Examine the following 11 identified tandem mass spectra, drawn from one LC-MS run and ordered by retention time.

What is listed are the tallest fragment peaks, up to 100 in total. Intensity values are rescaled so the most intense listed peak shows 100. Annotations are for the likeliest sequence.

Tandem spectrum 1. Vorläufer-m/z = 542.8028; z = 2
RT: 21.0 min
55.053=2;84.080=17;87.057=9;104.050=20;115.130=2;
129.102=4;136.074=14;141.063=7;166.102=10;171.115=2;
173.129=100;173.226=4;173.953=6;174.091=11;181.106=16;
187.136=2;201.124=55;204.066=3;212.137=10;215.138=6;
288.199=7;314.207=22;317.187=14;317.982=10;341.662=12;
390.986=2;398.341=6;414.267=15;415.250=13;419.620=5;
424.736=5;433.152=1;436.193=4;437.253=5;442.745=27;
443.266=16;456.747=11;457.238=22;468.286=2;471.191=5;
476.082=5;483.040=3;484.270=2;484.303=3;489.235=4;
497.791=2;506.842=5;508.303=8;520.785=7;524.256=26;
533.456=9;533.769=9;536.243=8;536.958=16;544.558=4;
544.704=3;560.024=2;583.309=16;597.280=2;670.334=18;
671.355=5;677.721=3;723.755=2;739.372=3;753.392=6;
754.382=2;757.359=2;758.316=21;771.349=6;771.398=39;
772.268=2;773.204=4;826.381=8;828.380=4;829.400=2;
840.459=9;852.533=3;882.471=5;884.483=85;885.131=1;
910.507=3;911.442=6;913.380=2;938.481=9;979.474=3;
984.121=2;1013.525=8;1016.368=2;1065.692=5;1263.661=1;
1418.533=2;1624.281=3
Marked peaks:
m/z 468.29: y4
m/z 583.31: y5 +D
m/z 771.40: y7 +TS
m/z 884.48: y8 +I
m/z 442.75: y8^2
m/z 201.12: b2 +TV
m/z 314.21: b3 +I
m/z 415.25: b4 +T
m/z 754.38: b7 +SDH
m/z 938.48: b9 +AL
m/z 129.10: y1-18
m/z 753.39: y7-18
m/z 484.27: b5-18
m/z 173.13: a2
m/z 215.14: internal IT
m/z 84.08: immonium K-17
Peptide: TVITSDHALK
Match confidence: 0.99
Cleavages seen: 7 of 9

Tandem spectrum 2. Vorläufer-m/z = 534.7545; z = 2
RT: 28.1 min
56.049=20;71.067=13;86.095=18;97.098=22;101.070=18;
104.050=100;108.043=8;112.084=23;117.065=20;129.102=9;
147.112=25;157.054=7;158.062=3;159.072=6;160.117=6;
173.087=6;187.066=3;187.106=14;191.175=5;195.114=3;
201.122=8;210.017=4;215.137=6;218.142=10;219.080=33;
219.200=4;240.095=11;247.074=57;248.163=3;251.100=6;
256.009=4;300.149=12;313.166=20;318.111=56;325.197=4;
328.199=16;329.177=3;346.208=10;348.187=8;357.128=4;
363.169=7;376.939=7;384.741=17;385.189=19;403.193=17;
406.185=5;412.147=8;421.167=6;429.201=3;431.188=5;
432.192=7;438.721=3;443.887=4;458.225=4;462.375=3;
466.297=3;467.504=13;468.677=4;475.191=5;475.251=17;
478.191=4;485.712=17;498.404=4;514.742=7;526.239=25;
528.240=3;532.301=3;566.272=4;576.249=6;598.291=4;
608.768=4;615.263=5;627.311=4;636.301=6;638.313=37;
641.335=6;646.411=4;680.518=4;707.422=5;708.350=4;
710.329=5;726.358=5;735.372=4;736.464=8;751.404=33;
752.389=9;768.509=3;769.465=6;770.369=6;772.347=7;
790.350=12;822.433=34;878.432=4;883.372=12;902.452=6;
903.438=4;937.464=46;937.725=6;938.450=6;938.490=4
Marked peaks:
m/z 147.11: y1 +K
m/z 346.21: y3 +QA
m/z 475.25: y4 +E
m/z 638.31: y5 +Y
m/z 751.40: y6 +L
m/z 822.43: y7 +A
m/z 937.46: y8 +D
m/z 247.07: b2 +MD
m/z 318.11: b3 +A
m/z 129.10: y1-18
m/z 201.12: y2-17
m/z 328.20: y3-18
m/z 329.18: y3-17
m/z 458.23: y4-17
m/z 576.25: b5-18
m/z 219.08: a2
m/z 526.24: p-17^2
m/z 86.10: immonium L/I
m/z 101.07: immonium Q
m/z 104.05: immonium M
Peptide: MDALYEQAK
Match confidence: 0.99
Cleavages seen: 7 of 8

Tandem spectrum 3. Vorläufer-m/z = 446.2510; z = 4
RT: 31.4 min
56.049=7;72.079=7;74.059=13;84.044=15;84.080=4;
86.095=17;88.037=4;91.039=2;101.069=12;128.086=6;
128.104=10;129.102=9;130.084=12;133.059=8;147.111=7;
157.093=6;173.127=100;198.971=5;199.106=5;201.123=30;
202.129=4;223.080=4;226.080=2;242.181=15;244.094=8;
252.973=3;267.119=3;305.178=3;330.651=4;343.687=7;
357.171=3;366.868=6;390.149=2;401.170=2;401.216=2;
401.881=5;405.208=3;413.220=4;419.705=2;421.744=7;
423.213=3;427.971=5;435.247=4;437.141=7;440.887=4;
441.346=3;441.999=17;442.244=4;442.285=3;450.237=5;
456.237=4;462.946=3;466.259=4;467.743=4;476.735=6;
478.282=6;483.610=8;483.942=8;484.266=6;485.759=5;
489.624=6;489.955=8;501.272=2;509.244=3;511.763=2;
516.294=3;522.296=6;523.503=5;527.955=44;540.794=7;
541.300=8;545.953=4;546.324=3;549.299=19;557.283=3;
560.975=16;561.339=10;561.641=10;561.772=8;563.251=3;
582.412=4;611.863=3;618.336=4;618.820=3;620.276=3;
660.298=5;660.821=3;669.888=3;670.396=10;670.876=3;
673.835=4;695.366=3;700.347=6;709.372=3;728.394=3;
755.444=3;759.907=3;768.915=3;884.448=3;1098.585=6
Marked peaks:
m/z 147.11: y1 +K
m/z 74.06: y1^2
m/z 755.44: y7
m/z 421.74: y8^2 +S
m/z 549.30: y11^2 +PGT
m/z 669.89: y13^2 +LK
m/z 489.62: y14^3 +Q
m/z 527.96: y15^3 +D
m/z 560.98: y16^3 +V
m/z 201.12: b2 +TV
m/z 557.28: b5 +DQL
m/z 768.92: b15^2
m/z 545.95: b16^3 +V
m/z 129.10: y1-18
m/z 130.08: y1-17
m/z 413.22: y8-17^2
m/z 540.79: y11-17^2
m/z 709.37: b14-18^2
m/z 759.91: b15-18^2
m/z 173.13: a2
m/z 442.00: p-17^4
m/z 244.09: internal DQ
m/z 72.08: immonium V
m/z 84.04: immonium Q-17
m/z 84.08: immonium K-17
m/z 86.10: immonium L/I
m/z 101.07: immonium Q
m/z 489.96: y14^3 isotope
m/z 541.30: y11-17^2 isotope
Peptide: TVDQLKPGTSGHTLTVK
Match confidence: 0.99
Cleavages seen: 10 of 16

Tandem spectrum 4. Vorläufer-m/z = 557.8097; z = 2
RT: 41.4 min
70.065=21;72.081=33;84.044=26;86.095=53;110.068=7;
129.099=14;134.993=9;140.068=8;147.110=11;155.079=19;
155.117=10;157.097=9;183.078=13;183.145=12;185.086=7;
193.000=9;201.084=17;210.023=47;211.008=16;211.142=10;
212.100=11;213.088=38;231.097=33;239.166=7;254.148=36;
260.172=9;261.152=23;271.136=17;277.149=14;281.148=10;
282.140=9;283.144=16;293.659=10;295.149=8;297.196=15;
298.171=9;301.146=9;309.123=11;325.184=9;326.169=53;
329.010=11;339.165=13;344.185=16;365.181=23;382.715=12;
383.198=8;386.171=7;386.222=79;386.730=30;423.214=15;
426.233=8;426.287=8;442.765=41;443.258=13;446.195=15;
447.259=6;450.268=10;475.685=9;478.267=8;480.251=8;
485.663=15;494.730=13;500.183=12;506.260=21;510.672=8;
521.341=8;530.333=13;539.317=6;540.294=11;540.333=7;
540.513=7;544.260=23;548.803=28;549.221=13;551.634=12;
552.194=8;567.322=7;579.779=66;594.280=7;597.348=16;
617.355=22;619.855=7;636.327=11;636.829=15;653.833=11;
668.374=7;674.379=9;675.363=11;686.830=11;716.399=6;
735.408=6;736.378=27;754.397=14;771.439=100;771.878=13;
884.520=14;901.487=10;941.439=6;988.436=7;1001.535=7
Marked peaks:
m/z 261.15: y2 +NK
m/z 447.26: y4 +SV
m/z 617.36: y6 +GI
m/z 674.38: y7 +G
m/z 771.44: y8 +P
m/z 386.22: y8^2
m/z 884.52: y9 +L
m/z 442.77: y9^2
m/z 231.10: b2 +ET
m/z 344.19: b3 +L
m/z 668.37: b7
m/z 754.40: y8-17
m/z 213.09: b2-18
m/z 326.17: b3-18
m/z 480.25: b5-18
m/z 548.80: p-18^2
m/z 70.07: immonium P
m/z 72.08: immonium V
m/z 84.04: immonium E-18
m/z 86.10: immonium L/I
Peptide: ETLPGGISVNK
Match confidence: 0.99
Cleavages seen: 6 of 10

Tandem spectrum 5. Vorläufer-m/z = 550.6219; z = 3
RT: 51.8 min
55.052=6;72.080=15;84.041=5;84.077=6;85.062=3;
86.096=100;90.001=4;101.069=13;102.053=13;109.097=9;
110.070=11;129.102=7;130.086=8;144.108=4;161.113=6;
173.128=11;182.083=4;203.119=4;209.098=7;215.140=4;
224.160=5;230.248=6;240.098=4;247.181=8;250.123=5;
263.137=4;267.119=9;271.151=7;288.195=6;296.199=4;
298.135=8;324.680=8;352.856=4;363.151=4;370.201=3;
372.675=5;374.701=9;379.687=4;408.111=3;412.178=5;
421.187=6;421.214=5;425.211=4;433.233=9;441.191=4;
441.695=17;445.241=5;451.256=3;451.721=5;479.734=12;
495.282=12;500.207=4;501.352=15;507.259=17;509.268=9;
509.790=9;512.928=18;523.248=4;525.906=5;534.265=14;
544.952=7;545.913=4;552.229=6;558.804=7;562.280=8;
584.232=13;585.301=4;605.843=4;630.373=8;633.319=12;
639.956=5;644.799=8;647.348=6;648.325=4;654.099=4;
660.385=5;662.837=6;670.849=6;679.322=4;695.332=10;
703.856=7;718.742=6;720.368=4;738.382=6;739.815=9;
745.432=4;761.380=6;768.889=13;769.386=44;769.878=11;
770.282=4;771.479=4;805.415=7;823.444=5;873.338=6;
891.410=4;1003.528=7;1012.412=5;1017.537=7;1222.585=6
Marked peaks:
m/z 433.23: y4
m/z 562.28: y5 +E
m/z 633.32: y6 +A
m/z 761.38: y7 +Q
m/z 558.80: y10^2 +LLE
m/z 662.84: y12^2 +AH
m/z 720.37: y13^2 +D
m/z 768.89: y14^2 +P
m/z 512.93: y14^3
m/z 534.27: b5
m/z 647.35: b6 +L
m/z 445.24: b8^2 +LE
m/z 1017.54: b9 +Q
m/z 509.27: b9^2
m/z 129.10: y1-18
m/z 130.09: y1-17
m/z 372.68: y7-17^2
m/z 544.95: p-17^3
m/z 86.10: immonium L/I
m/z 110.07: immonium H
Peptide: IPDAHLLEQAEQSAK
Match confidence: 0.99
Cleavages seen: 9 of 14

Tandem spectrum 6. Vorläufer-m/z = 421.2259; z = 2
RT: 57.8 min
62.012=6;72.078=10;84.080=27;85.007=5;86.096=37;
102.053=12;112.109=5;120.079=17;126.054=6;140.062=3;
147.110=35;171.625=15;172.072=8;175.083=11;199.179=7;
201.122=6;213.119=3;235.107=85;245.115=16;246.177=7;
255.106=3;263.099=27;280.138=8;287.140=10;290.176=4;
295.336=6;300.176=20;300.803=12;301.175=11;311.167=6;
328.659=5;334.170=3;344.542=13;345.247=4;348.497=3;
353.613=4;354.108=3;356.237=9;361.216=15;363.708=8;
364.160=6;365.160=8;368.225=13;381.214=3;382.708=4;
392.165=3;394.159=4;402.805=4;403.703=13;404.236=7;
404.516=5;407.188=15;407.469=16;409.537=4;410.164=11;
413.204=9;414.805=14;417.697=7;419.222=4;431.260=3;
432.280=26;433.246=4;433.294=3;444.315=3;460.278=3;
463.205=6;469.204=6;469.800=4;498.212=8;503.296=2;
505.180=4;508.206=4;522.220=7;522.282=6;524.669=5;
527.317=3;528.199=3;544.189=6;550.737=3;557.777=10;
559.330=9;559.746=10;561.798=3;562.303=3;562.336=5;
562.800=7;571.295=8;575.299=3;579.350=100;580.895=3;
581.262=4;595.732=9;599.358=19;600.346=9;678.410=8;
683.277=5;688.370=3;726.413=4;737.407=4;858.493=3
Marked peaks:
m/z 147.11: y1 +K
m/z 246.18: y2 +V
m/z 345.25: y3 +V
m/z 432.28: y4 +S
m/z 579.35: y5 +F
m/z 290.18: y5^2
m/z 726.41: y6 +F
m/z 363.71: y6^2
m/z 263.10: b2 +DF
m/z 410.16: b3 +F
m/z 392.17: b3-18
m/z 235.11: a2
m/z 72.08: immonium V
m/z 84.08: immonium K-17
m/z 120.08: immonium F
Peptide: DFFSVVK
Match confidence: 0.95
Cleavages seen: 6 of 6

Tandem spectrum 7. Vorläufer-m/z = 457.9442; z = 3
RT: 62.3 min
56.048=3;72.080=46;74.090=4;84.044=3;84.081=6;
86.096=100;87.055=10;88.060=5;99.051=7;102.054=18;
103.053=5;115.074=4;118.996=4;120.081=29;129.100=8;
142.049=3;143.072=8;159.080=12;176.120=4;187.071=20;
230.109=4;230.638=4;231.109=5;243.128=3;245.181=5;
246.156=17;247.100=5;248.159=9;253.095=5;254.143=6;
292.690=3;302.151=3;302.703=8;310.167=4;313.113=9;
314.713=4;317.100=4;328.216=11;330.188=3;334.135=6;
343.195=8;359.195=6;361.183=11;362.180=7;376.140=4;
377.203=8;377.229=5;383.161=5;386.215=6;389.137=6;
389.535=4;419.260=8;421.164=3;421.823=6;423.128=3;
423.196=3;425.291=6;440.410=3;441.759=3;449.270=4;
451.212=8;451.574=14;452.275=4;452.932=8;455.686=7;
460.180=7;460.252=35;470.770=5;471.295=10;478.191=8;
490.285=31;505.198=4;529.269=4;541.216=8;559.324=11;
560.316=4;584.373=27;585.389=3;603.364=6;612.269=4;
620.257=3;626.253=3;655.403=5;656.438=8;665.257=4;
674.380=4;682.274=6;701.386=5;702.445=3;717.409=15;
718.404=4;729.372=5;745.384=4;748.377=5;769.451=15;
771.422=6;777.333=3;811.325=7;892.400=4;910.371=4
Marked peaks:
m/z 248.16: y2 +TK
m/z 377.20: y3 +E
m/z 490.29: y4 +L
m/z 603.36: y5 +I
m/z 717.41: y6 +N
m/z 471.30: b5
m/z 584.37: b6 +I
m/z 292.69: b6^2
m/z 655.40: b7 +A
m/z 769.45: b8 +N
m/z 129.10: y1-18
m/z 359.20: y3-18
m/z 771.42: y7-17
m/z 386.22: y7-17^2
m/z 343.20: internal LSAA
m/z 84.04: immonium E-18
m/z 84.08: immonium K-17
m/z 86.10: immonium L/I
m/z 87.06: immonium N
m/z 102.05: immonium E
Peptide: KLSAAIANILETK
Match confidence: 0.99
Cleavages seen: 7 of 12

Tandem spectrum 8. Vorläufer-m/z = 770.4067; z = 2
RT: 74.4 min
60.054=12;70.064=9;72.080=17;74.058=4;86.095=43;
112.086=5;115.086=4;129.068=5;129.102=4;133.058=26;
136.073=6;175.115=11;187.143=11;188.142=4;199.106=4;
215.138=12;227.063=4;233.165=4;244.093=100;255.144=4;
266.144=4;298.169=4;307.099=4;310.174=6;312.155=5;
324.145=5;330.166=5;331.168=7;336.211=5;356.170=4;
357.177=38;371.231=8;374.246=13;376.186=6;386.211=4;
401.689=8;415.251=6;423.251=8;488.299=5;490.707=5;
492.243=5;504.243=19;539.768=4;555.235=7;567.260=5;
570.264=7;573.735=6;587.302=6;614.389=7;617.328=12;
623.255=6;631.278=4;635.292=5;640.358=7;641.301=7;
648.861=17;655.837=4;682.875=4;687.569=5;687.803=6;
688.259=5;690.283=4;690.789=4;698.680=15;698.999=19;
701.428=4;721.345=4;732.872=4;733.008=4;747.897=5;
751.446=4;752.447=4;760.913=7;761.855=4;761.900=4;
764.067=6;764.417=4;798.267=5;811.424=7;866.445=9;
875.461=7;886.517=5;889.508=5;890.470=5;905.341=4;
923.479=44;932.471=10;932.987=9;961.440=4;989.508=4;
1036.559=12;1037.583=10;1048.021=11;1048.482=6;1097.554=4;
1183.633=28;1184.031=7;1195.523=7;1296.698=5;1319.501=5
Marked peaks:
m/z 310.17: y2 +YK
m/z 866.45: y7
m/z 923.48: y8 +G
m/z 1036.56: y9 +I
m/z 1183.63: y10 +F
m/z 1296.70: y11 +I
m/z 648.86: y11^2
m/z 244.09: b2 +DQ
m/z 357.18: b3 +I
m/z 504.24: b4 +F
m/z 617.33: b5 +I
m/z 129.10: y1-18
m/z 640.36: y11-17^2
m/z 227.06: b2-17
m/z 761.90: p-17^2
m/z 492.24: internal NTIY
m/z 86.10: immonium L/I
m/z 136.07: immonium Y
Peptide: DQIFIGDLNTIYK
Match confidence: 0.99
Cleavages seen: 6 of 12

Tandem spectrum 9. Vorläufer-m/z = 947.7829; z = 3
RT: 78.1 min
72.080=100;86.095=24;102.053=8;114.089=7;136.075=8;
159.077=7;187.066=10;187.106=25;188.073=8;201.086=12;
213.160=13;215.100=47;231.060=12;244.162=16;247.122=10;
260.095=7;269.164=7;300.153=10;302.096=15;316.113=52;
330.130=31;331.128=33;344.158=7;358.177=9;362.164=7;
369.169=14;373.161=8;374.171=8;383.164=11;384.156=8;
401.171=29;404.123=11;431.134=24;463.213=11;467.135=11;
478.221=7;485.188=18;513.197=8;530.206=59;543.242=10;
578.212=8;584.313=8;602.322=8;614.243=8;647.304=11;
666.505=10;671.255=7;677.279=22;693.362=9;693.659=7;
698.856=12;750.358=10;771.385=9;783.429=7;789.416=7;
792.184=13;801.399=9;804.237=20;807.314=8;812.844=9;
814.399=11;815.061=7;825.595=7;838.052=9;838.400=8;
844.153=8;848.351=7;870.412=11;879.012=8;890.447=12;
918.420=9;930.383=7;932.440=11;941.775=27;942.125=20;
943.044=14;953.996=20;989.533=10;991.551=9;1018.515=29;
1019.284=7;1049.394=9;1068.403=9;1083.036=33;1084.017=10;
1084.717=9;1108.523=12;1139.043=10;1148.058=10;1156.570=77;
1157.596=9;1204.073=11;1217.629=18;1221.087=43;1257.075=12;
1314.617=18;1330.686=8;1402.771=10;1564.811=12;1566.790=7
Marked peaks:
m/z 244.16: y2 +PK
m/z 789.42: y8
m/z 890.45: y9 +T
m/z 989.53: y10 +V
m/z 1217.63: y12 +DI
m/z 1564.81: y15 +YAI
m/z 954.00: y18^2 +NEV
m/z 1018.52: y19^2 +E
m/z 1083.04: y20^2 +E
m/z 1156.57: y21^2 +F
m/z 1221.09: y22^2 +E
m/z 215.10: b2 +VD
m/z 330.13: b3 +D
m/z 401.17: b4 +A
m/z 530.21: b5 +E
m/z 677.28: b6 +F
m/z 1049.39: b9 +EEN
m/z 584.31: y6-17
m/z 771.39: y8-18
m/z 1148.06: y21-17^2
m/z 383.16: b4-18
m/z 187.11: a2
m/z 941.78: p-18^3
m/z 159.08: internal TG
m/z 201.09: internal AE
m/z 213.16: internal IV
m/z 231.06: internal DD
m/z 300.15: internal AID
m/z 302.10: internal DDA
m/z 316.11: internal DAE
m/z 331.13: internal TGDG
m/z 72.08: immonium V
m/z 86.10: immonium L/I
m/z 136.08: immonium Y
Peptide: VDDAEFEENEVYAIDIVTSTGDGKPK
Match confidence: 0.99
Cleavages seen: 14 of 25

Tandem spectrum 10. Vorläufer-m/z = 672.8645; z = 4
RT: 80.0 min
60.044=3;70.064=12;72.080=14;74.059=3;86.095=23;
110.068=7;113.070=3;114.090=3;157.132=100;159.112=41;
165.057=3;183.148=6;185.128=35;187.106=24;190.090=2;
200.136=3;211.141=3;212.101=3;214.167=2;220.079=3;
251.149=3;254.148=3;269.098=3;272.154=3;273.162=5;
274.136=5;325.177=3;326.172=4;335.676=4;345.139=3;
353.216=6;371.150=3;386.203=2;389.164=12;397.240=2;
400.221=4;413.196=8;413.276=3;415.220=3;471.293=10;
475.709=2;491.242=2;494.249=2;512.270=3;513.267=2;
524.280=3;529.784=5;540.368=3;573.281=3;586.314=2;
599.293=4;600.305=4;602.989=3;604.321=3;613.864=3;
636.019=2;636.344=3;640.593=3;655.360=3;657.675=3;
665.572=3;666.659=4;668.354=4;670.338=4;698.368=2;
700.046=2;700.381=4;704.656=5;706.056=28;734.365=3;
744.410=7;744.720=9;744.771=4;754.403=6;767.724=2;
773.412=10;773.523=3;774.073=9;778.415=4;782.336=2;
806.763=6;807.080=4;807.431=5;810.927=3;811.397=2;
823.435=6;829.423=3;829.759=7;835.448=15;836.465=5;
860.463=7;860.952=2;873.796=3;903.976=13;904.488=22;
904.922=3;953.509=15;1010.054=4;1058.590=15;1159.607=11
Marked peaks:
m/z 74.06: y1^2 +K
m/z 471.29: y4 +PNL
m/z 586.31: y5 +D
m/z 604.32: y10^2
m/z 810.93: y13^2 +NWL
m/z 860.46: y14^2 +V
m/z 903.98: y15^2 +S
m/z 602.99: y15^3
m/z 953.51: y16^2 +V
m/z 636.02: y16^3
m/z 1010.05: y17^2 +I
m/z 1058.59: y18^2 +P
m/z 706.06: y18^3
m/z 744.41: y19^3 +D
m/z 1159.61: y20^2 +S
m/z 773.41: y20^3
m/z 835.45: y22^3 +SV
m/z 185.13: b2 +AI
m/z 573.28: b6
m/z 670.34: b7 +P
m/z 254.15: b3-18
m/z 353.22: b4-18
m/z 157.13: a2
m/z 668.35: p-18^4
m/z 159.11: internal SV-28
m/z 187.11: internal SV
m/z 212.10: internal PN
m/z 251.15: internal LH
m/z 326.17: internal DPI
m/z 389.16: internal SVSD
m/z 400.22: internal VSVN
m/z 60.04: immonium S
m/z 70.06: immonium P
m/z 72.08: immonium V
m/z 86.10: immonium L/I
Peptide: AISVSDPIVSVNWLHENLKDPNLK
Match confidence: 0.99
Cleavages seen: 13 of 23

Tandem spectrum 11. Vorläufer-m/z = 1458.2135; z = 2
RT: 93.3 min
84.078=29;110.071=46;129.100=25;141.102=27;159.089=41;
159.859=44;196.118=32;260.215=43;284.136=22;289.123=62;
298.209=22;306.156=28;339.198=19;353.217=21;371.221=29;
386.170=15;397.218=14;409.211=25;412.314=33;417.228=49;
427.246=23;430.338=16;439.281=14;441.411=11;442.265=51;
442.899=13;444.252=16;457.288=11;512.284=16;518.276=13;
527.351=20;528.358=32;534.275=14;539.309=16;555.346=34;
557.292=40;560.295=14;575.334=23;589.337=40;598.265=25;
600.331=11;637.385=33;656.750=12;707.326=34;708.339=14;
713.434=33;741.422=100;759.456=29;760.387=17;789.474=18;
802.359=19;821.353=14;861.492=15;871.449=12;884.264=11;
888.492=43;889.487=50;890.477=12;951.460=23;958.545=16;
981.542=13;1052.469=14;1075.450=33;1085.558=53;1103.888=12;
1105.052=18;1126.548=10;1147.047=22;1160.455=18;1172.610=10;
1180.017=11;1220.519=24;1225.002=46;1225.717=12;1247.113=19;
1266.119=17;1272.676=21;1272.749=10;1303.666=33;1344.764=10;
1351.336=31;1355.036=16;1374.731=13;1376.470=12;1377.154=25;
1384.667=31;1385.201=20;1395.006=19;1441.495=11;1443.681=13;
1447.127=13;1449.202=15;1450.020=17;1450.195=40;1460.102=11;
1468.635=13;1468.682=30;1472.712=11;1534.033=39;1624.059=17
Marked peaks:
m/z 707.33: y5
m/z 371.22: b3 +KEI
m/z 442.27: b4 +A
m/z 555.35: b5 +L
m/z 741.42: b6 +W
m/z 888.49: b7 +F
m/z 1272.68: b11
m/z 1105.05: b19^2
m/z 1384.67: b23^2
m/z 353.22: b3-18
m/z 871.45: b7-17
m/z 527.35: a5
m/z 713.43: a6
m/z 1449.20: p-18^2
m/z 110.07: immonium H
m/z 159.09: immonium W
Peptide: KEIALWFPEGTVNWQSNAHPWIYE
Match confidence: 0.90
Cleavages seen: 8 of 23

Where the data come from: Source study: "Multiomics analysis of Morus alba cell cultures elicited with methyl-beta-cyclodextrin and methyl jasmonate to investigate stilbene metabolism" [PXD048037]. Sample origin: Morus alba. Lyophilized cells washed, phenol protein extraction, methanol/ammonium acetate precipitation, trypsin digestion, C18 cleanup; Agilent 1290 UHPLC with AdvanceBio Peptide mapping column, 3-40% ACN gradient, 6550 iFunnel Q-TOF, Auto MS/MS top 20, label-free. The enzyme used for digestion was trypsin. Spectra were recorded on 6550 iFunnel Q-TOF LC/MS using CID fragmentation.